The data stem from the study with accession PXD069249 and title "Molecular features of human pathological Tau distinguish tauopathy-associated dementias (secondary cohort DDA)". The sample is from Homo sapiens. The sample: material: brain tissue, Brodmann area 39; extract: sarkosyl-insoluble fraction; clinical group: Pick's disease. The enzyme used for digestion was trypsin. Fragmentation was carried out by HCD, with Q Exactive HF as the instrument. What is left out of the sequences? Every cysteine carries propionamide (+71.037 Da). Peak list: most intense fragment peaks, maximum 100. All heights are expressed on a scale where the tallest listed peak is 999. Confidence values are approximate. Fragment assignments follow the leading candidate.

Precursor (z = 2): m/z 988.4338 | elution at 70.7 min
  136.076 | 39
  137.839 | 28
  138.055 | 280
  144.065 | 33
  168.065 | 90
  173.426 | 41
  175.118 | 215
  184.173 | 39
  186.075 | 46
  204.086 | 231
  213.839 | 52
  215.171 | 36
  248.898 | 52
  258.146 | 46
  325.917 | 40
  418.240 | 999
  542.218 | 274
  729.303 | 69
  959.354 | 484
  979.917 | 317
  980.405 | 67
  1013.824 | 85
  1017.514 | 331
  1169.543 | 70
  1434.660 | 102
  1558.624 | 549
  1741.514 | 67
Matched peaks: y1 at 175.118, y4 at 418.240, y10 at 1017.514, y13 at 1434.660, b5 at 542.218, b8 at 959.354, b14 at 1558.624, prec-NH3++ at 979.917, int SGL at 258.146
Candidate: FSGLDQCDGGWLADGSVR + a sodium ion in place of a proton (+21.982 Da) (site open)
Certainty: tentative